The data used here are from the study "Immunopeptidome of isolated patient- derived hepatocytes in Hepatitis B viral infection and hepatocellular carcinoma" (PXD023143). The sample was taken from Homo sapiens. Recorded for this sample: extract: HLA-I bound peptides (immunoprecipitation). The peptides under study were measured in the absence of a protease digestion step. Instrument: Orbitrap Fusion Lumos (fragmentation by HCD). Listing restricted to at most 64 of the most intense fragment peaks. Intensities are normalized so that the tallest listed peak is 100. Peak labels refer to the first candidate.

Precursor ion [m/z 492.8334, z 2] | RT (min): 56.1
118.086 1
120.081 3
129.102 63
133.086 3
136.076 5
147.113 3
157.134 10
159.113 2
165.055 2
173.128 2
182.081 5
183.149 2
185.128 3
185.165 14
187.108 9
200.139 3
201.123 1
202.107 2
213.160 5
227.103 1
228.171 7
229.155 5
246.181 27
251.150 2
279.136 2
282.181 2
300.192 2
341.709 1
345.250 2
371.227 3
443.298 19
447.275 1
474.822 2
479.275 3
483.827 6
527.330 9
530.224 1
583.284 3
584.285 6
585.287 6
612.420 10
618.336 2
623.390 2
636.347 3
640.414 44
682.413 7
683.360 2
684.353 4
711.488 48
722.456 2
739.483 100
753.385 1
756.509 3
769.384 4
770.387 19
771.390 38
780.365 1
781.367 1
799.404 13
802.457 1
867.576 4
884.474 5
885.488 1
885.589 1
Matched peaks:
y1: 118.086
y2: 246.181
y3: 345.250
b5: 527.330
b6: 640.414
b7: 739.483
b8: 867.576
y2-18: 228.171
y2-17: 229.155
b6-17: 623.390
b7-17: 722.456
a6: 612.420
a7: 711.488
precursor-18(2+): 483.827
internal IISG: 371.227
Suggested sequence: RIISGLVKV (95%)
Modified residues: none; Monoisotopic mass: 983.6492 Da; Mass error: +3.1 ppm; Bond coverage: 4 of 8; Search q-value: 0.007; Organism: Homo sapiens; Measured neutral mass: 983.652 Da